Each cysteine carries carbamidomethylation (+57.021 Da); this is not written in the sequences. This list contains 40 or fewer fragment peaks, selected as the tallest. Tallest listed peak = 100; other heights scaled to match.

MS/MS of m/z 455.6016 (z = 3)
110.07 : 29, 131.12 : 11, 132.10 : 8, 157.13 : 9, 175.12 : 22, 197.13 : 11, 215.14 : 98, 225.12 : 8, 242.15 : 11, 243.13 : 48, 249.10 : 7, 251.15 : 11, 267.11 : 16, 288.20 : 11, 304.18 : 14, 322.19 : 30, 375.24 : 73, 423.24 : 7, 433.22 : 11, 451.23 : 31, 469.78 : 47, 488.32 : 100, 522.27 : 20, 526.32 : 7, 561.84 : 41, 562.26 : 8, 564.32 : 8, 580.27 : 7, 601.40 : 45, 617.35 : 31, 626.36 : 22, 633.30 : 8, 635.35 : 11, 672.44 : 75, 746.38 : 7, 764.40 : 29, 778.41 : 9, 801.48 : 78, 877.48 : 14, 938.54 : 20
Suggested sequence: LQ[Deamidated]ALHEAILSIR
How sure: near certain
Mods: deamidation on Q2
Chemical formula: C61H105N17O18
Protein: Oxysterol-binding protein-related protein 5 (OSBPL5, Q9H0X9)
Species: Homo sapiens
Precursor neutral mass: 1363.783 Da
Order not shown by the fragments: none
Matched peaks:
- 175.12: y1
- 288.20: y2
- 375.24: y3
- 488.32: y4
- 601.40: y5
- 672.44: y6
- 801.48: y7
- 938.54: y8
- 469.78: y8++
- 526.32: y9++
- 561.84: y10++
- 626.36: y11++
- 243.13: b2
- 564.32: b5
- 764.40: b7
- 877.48: b8
- 617.35: y11-H2O++
- 225.12: b2-H2O
- 746.38: b7-H2O
- 215.14: a2
- 249.10: int(HE-H2O)
- 251.15: int(LH)
- 267.11: int(HE)
- 322.19: int(ALH)
- 451.23: int(Q[Deamidated]ALH)
- 110.07: immonium H

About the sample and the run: The sample was sourced from Homo sapiens. Protein digestion was performed with trypsin. Ions fragmented via HCD.